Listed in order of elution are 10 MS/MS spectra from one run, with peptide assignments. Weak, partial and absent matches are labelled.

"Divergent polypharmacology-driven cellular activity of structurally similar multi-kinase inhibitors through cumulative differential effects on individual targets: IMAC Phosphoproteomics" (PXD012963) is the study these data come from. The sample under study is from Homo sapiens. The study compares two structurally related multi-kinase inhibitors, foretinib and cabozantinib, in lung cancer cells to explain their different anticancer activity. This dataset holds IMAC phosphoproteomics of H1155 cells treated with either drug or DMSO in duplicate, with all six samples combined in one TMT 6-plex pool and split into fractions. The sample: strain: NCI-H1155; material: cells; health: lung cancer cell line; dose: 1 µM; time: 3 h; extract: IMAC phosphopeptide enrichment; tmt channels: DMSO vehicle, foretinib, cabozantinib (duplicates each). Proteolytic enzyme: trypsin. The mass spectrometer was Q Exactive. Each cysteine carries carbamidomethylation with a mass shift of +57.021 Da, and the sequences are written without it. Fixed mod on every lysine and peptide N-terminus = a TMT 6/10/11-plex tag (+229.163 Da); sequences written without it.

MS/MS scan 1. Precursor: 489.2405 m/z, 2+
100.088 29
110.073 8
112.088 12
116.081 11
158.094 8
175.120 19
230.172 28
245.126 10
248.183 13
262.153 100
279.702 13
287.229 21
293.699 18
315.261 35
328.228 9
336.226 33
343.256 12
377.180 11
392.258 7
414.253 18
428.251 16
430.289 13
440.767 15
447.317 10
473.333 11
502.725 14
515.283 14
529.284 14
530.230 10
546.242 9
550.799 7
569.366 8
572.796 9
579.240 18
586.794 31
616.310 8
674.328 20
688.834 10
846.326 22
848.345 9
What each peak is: nothing assigned
Candidates, best first: unknown

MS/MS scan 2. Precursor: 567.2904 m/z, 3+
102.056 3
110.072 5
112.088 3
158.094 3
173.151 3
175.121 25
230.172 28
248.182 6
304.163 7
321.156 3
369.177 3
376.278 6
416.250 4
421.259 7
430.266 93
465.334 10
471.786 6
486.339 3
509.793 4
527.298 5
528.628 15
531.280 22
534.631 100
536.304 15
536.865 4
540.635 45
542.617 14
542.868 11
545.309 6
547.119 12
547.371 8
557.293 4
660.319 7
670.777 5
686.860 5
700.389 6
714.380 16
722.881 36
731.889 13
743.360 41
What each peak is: imm. E at 102.056 | imm. R-NH3 at 112.088 | y1-NH3 at 158.094 | y1 at 175.121 | whole tag at 230.172 | y2 at 304.163 | b1 at 416.250 | y5-H2O²⁺ at 421.259 | y5²⁺ at 430.266 | y6-H3PO4²⁺ at 471.786 | b2 at 531.280 | parent-H3PO4³⁺ at 534.631 | y7-H3PO4²⁺ at 536.304 | b3 at 660.319 | b8-H3PO4²⁺ at 714.380 | b4-H3PO4 at 743.360
Candidates, best first:
#1 WDET(+79.97)PKTER, near certain, 98%
Modified residues: phosphorylation on T4 | Chemical formula: C66[13C]8H117N16[15N]2O25P | Cleavages seen: 6 of 8

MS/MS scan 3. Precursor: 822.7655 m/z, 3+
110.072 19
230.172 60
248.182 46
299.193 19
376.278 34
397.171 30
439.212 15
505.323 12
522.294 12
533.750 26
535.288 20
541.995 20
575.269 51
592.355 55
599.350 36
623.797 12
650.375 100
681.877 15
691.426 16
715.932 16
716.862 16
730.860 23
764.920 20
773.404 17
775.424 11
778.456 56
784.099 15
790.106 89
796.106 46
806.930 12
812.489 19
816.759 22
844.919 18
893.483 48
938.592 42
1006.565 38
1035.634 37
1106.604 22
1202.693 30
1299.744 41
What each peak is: whole tag at 230.172 | y1 at 376.278 | b1 at 397.171 | b6-H2O²⁺ at 439.212 | y2 at 505.323 | internal-PPVID at 522.294 | b8²⁺ at 533.750 | b9-H3PO4²⁺ at 535.288 | b9-H2O²⁺ at 575.269 | y3 at 592.355 | b4-H3PO4 at 599.350 | b10-H2O²⁺ at 623.797 | y10²⁺ at 650.375 | b12-H3PO4²⁺ at 681.877 | y4 at 691.426 | b12²⁺ at 730.860 | y5 at 778.456 | parent-H3PO4³⁺ at 790.106 | parent-H2O³⁺ at 816.759 | b14²⁺ at 844.919 | y6 at 893.483 | y7 at 1006.565 | y9 at 1202.693 | y10 at 1299.744
Candidates, best first:
#1 S(+79.97)GRSPTGNTPPVIDSVSEK, likely, 70%
#2 SGRS(+79.97)PTGNTPPVIDSVSEK, long shot, 25%
The doubt is over which residue is modified.

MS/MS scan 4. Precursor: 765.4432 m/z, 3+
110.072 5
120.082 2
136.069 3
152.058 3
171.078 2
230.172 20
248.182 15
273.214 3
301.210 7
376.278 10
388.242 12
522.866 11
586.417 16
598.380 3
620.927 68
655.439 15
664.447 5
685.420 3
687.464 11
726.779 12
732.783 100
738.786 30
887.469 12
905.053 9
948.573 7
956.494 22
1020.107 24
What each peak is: whole tag at 230.172 | a1 at 273.214 | b1 at 301.210 | y1 at 376.278 | b2 at 388.242 | y5²⁺ at 522.866 | y3 at 586.417 | b4 at 598.380 | y7²⁺ at 620.927 | y8-H3PO4²⁺ at 655.439 | y4 at 687.464 | parent-H3PO4³⁺ at 732.783 | b7 at 887.469 | y13-H3PO4²⁺ at 905.053 | y14-H3PO4²⁺ at 948.573 | b8-H3PO4 at 956.494
Candidates, best first:
#1 ASPLSSDS(+79.97)PVKTPIK, near certain, 98%
Modified residues: phosphorylation on S8 | Chemical formula: C91[13C]12H176N20[15N]3O32P | Cleavages seen: 9 of 14

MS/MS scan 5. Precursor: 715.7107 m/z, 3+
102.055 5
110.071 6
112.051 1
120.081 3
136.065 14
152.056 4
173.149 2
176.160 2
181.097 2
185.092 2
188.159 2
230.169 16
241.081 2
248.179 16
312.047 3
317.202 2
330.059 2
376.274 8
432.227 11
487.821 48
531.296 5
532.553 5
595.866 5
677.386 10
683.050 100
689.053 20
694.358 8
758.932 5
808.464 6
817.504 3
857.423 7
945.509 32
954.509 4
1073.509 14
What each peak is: imm. F at 120.081 | internal-PS at 185.092 | whole tag at 230.169 | b1 at 317.202 | y1 at 376.274 | b2 at 432.227 | y5²⁺ at 487.821 | b3 at 531.296 | y7-H3PO4²⁺ at 595.866 | parent-H3PO4³⁺ at 683.050 | b4 at 694.358 | y9-H3PO4²⁺ at 758.932 | y10-H3PO4²⁺ at 808.464 | b5 at 857.423 | b7-H3PO4 at 1073.509
Candidates, best first:
#1 SDVYYFS(+79.97)PSGKK, near certain, 99%
Modified residues: phosphorylation on S7 | Chemical formula: C88[13C]12H153N17[15N]3O29P | Cleavages seen: 7 of 11

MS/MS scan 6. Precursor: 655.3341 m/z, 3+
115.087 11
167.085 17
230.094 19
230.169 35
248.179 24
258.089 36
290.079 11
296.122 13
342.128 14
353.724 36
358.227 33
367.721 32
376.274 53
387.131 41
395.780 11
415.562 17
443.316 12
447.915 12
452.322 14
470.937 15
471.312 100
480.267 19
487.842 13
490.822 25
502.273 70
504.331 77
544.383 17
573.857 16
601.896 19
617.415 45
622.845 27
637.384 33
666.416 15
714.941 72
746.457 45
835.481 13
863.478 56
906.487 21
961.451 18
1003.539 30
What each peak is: internal-PC-CO at 230.094 | whole tag at 230.169 | internal-PC at 258.089 | internal-CE at 290.079 | b1 at 358.227 | y1 at 376.274 | internal-EPC at 387.131 | a2 at 443.316 | b2 at 471.312 | y6²⁺ at 502.273 | y2 at 504.331 | y3 at 617.415 | b4-H3PO4 at 637.384 | y4 at 746.457 | b6-H3PO4 at 863.478 | y5 at 906.487 | b6 at 961.451 | y6 at 1003.539
Candidates, best first:
#1 QLPS(+79.97)PEPCEIQK, near certain, 99%
Modified residues: phosphorylation on S4 | Chemical formula: C77[13C]8H141N18[15N]2O28PS | Cleavages seen: 8 of 11

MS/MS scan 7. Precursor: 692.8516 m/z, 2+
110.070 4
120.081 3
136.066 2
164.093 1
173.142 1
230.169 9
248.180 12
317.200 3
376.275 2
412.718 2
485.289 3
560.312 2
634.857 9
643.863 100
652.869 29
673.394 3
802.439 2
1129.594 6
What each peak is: whole tag at 230.169 | b1 at 317.200 | b3-H3PO4 at 485.289 | y5 at 560.312 | parent-H3PO4²⁺ at 643.863 | y6 at 673.394 | y7 at 802.439
Candidates, best first:
#1 SVS(+79.97)ELSLQGR, likely, 80%
#2 S(+79.97)VSELSLQGR, long shot, 5%
The doubt is over which residue is modified.

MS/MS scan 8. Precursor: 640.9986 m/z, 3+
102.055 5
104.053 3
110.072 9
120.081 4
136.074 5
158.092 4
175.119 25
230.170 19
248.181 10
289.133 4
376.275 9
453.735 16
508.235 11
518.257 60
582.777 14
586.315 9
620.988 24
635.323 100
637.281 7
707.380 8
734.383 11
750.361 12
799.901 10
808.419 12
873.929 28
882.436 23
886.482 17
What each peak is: imm. E at 102.055 | imm. M at 104.053 | y1-NH3 at 158.092 | y1 at 175.119 | whole tag at 230.170 | y2-NH3 at 289.133 | y7²⁺ at 453.735 | y4 at 508.235 | y8²⁺ at 518.257 | y9²⁺ at 582.777 | b7²⁺ at 586.315 | parent-NH3³⁺ at 635.323 | y5 at 637.281 | b9²⁺ at 707.380 | b10-NH3²⁺ at 734.383 | y6 at 750.361 | b11-NH3²⁺ at 799.901 | b11²⁺ at 808.419 | b12²⁺ at 873.929 | b5 at 886.482
Candidates, best first:
#1 LREEEERLEAMMR, near certain, 99%
Modified residues: only the fixed ones | Chemical formula: C76[13C]4H138N23[15N]O26S2 | Cleavages seen: 8 of 12

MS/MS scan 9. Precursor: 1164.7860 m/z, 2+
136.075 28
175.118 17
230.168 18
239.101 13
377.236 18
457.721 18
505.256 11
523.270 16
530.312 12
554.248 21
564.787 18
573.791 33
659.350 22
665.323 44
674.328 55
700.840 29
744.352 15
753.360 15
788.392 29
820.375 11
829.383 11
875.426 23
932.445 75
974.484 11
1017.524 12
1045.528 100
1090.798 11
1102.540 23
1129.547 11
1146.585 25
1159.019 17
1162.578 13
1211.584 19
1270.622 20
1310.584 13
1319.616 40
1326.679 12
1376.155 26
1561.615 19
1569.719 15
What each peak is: nothing assigned
Candidates, best first: unknown

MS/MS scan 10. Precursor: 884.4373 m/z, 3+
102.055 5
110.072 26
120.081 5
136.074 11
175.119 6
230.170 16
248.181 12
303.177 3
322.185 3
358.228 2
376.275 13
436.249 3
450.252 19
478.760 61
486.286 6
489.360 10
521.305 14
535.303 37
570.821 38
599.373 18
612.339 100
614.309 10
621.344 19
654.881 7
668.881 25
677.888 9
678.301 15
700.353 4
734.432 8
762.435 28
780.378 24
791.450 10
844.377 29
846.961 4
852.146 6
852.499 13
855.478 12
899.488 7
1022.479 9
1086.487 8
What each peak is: imm. H at 110.072 | imm. Y at 136.074 | y1 at 175.119 | whole tag at 230.170 | y2 at 303.177 | b1 at 358.228 | b6²⁺ at 450.252 | b7²⁺ at 478.760 | b3 at 486.286 | b8²⁺ at 535.303 | b9²⁺ at 570.821 | b4 at 599.373 | b10-H2O²⁺ at 612.339 | y5-CH4SO at 614.309 | b10²⁺ at 621.344 | b11-H2O²⁺ at 668.881 | b11²⁺ at 677.888 | y5 at 678.301 | b12²⁺ at 734.432 | b5 at 762.435 | b13²⁺ at 791.450 | y7-H3PO4 at 844.377 | b14-NH3²⁺ at 846.961 | b14²⁺ at 855.478 | b6 at 899.488 | y9-H3PO4 at 1086.487
Candidates, best first:
#1 QGAIYHGLATLLNQPS(+79.97)PM(+15.99)MQR, toss-up, 50%
#2 QGAIYHGLATLLNQPS(+79.97)PMM(+15.99)QR, toss-up, 45%
The doubt is over which residue is modified.